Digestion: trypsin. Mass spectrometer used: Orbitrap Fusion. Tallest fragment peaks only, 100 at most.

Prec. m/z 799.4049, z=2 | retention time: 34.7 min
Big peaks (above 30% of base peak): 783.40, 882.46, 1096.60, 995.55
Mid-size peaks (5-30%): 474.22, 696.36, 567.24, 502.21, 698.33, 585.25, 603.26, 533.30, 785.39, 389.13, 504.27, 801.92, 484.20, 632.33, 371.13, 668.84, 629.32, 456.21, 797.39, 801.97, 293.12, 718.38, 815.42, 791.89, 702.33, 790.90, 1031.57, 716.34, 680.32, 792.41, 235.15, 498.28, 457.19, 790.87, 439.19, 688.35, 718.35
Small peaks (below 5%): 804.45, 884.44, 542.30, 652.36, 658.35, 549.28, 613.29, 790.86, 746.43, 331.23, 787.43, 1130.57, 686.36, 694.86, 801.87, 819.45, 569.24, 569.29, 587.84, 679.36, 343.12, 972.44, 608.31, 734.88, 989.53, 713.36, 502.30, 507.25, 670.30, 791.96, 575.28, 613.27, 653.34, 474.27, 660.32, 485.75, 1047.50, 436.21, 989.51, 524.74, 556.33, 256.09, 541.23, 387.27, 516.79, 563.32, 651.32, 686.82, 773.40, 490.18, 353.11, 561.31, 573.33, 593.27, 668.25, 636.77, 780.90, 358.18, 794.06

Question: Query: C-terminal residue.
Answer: Arginine [R].

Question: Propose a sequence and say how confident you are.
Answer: EGSDITLVSYGSTLR (99%)

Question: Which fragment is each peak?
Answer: y5 at 533.30 | y6 at 696.36 | y7 at 783.40 | y8 at 882.46 | y9 at 995.55 | y9^2 at 498.28 | y10 at 1096.60 | y14^2 at 734.88 | b4 at 389.13 | b5 at 502.21 | b6 at 603.26 | b7 at 716.34 | b8 at 815.42 | b3-18 at 256.09 | b4-18 at 371.13 | b5-18 at 484.20 | b6-18 at 585.25 | b7-18 at 698.33 | b8-18 at 797.39 | b9-18 at 884.44 | b10-18 at 1047.50 | a5 at 474.22 | a7 at 688.35 | precursor-17^2 at 790.90

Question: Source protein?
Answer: 3-methyl-2-oxobutanoate dehydrogenase (2-methylpropanoyl-transferring) (NU08_2756, A0A444VX33, Flavobacterium anhuiense), residues 666 to 680 (not unique: other genes encoding it, 2).

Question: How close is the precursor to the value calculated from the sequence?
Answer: The theoretical m/z is 799.4070, which gives an error of -2.7 ppm.

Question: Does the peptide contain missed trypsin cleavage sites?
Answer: No site was missed.

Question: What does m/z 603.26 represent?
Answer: That peak, m/z 603.26, is b6: the first 6 residues (EGSDIT), charge 1+.